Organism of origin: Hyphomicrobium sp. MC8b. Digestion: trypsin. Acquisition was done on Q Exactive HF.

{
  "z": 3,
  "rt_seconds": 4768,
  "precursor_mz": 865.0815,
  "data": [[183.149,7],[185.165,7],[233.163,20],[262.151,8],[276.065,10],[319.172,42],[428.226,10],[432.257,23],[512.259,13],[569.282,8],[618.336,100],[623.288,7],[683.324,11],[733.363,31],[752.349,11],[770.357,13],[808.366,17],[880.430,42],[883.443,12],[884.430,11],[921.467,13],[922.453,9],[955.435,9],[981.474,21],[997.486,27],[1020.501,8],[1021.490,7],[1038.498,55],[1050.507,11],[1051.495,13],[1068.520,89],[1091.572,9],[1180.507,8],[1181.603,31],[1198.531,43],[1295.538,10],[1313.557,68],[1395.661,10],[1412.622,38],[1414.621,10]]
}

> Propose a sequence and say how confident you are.
FIGGHGNSIGGAIVDC[Carbamidomethyl]GTFDWLGSR [firm, 99%]

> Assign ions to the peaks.
- a2, 233.163
- y2, 262.151
- DC[Carbamidomethyl] internal, 276.065
- y3, 319.172
- y4, 432.257
- b5, 512.259
- b6, 569.282
- y5, 618.336
- b7, 683.324
- y6, 733.363
- b8-18, 752.349
- b8, 770.357
- y7, 880.430
- b9, 883.443
- b10-18, 922.453
- y8, 981.474
- b11, 997.486
- y9, 1038.498
- b12-18, 1050.507
- b12-17, 1051.495
- b12, 1068.520
- b13, 1181.603
- y10, 1198.531
- y11-18, 1295.538
- y11, 1313.557
- y12, 1412.622

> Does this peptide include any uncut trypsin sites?
Count: 0.

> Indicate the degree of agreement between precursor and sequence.
The expected m/z is 865.0799, making the error +1.8 ppm.